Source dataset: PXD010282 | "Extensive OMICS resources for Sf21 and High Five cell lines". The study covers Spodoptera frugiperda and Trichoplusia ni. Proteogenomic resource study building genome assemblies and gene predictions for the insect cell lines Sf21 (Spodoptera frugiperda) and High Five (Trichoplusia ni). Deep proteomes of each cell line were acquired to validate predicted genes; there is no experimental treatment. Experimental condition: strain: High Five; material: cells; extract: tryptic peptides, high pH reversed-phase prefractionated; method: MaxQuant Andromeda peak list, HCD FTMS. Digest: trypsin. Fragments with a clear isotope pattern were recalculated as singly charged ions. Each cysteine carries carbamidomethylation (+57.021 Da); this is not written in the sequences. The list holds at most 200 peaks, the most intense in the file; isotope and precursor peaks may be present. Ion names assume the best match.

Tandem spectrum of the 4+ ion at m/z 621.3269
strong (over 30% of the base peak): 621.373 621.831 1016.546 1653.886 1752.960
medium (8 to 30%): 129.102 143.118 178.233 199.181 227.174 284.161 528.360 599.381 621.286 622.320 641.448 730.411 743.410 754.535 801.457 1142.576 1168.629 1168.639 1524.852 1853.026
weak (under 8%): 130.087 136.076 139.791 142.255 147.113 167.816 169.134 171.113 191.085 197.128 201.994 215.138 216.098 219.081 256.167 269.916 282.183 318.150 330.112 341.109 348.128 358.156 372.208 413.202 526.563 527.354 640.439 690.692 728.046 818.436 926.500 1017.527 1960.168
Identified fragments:
- y1, 147.113
- y6, 743.410
- y6^2+, 372.208
- y10, 1168.629
- y13, 1524.852
- y14, 1653.886
- y15, 1752.960
- y16^2+, 926.500
- y18^3+, 690.692
- b3, 284.161
- b4, 413.202
- y1-18, 129.102
- y1-17, 130.087
- y14-18^2+, 818.436
- b19-17^2+, 1017.527
- a3, 256.167
- int. GL-28, 143.118
- int. PV-28, 169.134
- int. GL, 171.113
- int. SM-28, 191.085
- int. PV, 197.128
- int. SM, 219.081
- int. SMV, 318.150
Proposed peptide: (ac)-AGLESMVVEEVKPAEKPVDREK (0.90)
Molecular formula: C107H180N28O37S | Monoisotopic mass: 2481.2785 Da | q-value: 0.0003 | Protein match: Histone deacetylase complex subunit SAP18 (LOC113498124, A0A7E5W004) | Location: 2-23 | Organism: Trichoplusia ni